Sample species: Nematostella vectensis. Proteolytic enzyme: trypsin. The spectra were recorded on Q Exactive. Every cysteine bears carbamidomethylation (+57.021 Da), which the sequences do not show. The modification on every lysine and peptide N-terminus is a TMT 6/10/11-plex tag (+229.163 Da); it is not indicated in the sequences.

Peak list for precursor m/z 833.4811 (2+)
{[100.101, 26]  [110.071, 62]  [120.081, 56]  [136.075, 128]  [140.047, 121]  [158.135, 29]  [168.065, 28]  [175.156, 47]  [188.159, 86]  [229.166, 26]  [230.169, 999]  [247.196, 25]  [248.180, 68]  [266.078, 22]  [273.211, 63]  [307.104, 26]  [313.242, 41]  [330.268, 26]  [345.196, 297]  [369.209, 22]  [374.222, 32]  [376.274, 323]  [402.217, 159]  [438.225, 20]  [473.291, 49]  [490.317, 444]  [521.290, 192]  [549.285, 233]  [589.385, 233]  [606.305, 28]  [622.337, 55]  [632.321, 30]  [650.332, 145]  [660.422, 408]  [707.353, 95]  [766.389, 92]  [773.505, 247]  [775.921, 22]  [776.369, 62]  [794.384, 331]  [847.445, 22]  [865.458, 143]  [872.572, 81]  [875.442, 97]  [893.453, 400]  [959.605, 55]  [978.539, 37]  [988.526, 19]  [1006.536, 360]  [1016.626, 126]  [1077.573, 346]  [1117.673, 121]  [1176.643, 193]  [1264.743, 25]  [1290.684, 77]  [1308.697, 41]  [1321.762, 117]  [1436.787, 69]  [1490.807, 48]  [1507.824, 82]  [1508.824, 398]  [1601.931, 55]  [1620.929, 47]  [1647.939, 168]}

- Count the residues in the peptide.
  Number of residues: 12.

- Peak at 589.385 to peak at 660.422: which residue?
  Delta = 71.037; match: alanine (A) (residue mass 71.037).

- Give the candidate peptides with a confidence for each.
  DGFTGSVIAVNK (0.99)

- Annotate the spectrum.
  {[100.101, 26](unassigned)  [110.071, 62](unassigned)  [120.081, 56](immonium F)  [136.075, 128](unassigned)  [140.047, 121](unassigned)  [158.135, 29](unassigned)  [168.065, 28](unassigned)  [175.156, 47](unassigned)  [188.159, 86](unassigned)  [229.166, 26](unassigned)  [230.169, 999](cleaved tag)  [247.196, 25](unassigned)  [248.180, 68](unassigned)  [266.078, 22](unassigned)  [273.211, 63](unassigned)  [307.104, 26](unassigned)  [313.242, 41](unassigned)  [330.268, 26](unassigned)  [345.196, 297](b1)  [369.209, 22](unassigned)  [374.222, 32](a2)  [376.274, 323](y1)  [402.217, 159](b2)  [438.225, 20](unassigned)  [473.291, 49](y2-NH3)  [490.317, 444](y2)  [521.290, 192](a3)  [549.285, 233](b3)  [589.385, 233](y3)  [606.305, 28](unassigned)  [622.337, 55](a4)  [632.321, 30](b4-H2O)  [650.332, 145](b4)  [660.422, 408](y4)  [707.353, 95](b5)  [766.389, 92](a6)  [773.505, 247](y5)  [775.921, 22](unassigned)  [776.369, 62](b6-H2O)  [794.384, 331](b6)  [847.445, 22](unassigned)  [865.458, 143](a7)  [872.572, 81](y6)  [875.442, 97](b7-H2O)  [893.453, 400](b7)  [959.605, 55](y7)  [978.539, 37](a8)  [988.526, 19](b8-H2O)  [1006.536, 360](b8)  [1016.626, 126](y8)  [1077.573, 346](b9)  [1117.673, 121](y9)  [1176.643, 193](b10)  [1264.743, 25](y10)  [1290.684, 77](b11)  [1308.697, 41](unassigned)  [1321.762, 117](y11)  [1436.787, 69](unassigned)  [1490.807, 48](unassigned)  [1507.824, 82](unassigned)  [1508.824, 398](unassigned)  [1601.931, 55](unassigned)  [1620.929, 47](unassigned)  [1647.939, 168](unassigned)}

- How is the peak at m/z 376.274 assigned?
  m/z 376.274 = y1; the last residue (K), charge 1+.

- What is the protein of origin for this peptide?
  Uncharacterized protein (NEMVEDRAFT_v1g79749, A7RFG0), residues 301 to 312.

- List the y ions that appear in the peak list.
  y1, y2, y3, y4, y5, y6, y7, y8, y9, y10 and y11.

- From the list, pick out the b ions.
  b1, b2, b3, b4, b5, b6, b7, b8, b9, b10 and b11.